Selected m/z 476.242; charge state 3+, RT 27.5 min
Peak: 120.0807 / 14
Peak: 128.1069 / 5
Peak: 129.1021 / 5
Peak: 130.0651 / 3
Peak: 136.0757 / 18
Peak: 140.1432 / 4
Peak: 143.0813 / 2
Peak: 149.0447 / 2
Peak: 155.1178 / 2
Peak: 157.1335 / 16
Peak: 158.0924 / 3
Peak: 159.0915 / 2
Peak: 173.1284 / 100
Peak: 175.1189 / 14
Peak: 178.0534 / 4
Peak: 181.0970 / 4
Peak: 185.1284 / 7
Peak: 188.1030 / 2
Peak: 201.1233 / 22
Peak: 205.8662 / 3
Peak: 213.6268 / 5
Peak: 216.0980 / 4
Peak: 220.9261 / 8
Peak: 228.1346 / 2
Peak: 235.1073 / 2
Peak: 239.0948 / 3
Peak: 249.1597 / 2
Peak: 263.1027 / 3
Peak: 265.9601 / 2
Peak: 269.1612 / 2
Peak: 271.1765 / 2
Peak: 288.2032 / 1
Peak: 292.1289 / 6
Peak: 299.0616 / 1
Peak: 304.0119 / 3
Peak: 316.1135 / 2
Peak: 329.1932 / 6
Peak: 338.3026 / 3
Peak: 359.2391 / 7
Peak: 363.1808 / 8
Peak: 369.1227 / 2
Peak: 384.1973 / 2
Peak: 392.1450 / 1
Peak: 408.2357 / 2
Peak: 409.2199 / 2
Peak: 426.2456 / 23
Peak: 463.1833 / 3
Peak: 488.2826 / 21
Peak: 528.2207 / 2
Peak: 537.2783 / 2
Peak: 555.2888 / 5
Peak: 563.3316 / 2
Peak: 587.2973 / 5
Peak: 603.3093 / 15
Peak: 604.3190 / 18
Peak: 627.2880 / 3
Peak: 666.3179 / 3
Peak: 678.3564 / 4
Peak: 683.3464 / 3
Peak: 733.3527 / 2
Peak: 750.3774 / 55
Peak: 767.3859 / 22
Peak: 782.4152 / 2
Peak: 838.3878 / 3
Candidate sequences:
1. NTSWGVVQEPPGR: almost certain, 99%
PTMs: none
Theoretical neutral mass: 1425.7001 Da
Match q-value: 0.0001
From protein: Transducin-like enhancer protein 6 (TLE6, Q9H808)
Location: 227-239
Species: Homo sapiens
Precursor neutral mass: 1425.704 Da
Residues the ladder does not order: N1-T2, S3-V6, P11-G12
Identified fragments:
- y1-17, 158.0924
- immonium W, 159.0915
- y1, 175.1189
- a2, 188.1030
- y4^2, 213.6268
- b2, 216.0980
- y3, 329.1932
- y4-18, 408.2357
- y4-17, 409.2199
- y4, 426.2456
- b5-18, 528.2207
- y5-18, 537.2783
- y5, 555.2888
- b6-18, 627.2880
- y6-17, 666.3179
- y6, 683.3464
- y7, 782.4152

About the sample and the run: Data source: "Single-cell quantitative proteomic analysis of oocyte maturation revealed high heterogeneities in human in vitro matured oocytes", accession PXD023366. Sample organism: Homo sapiens. Conditions of this sample: material: oocyte (single cell); time: germinal vesicle stage; treatment: none (immature). Proteins were digested with trypsin. The mass spectrometer used was Q Exactive HF, with HCD as the fragmentation method.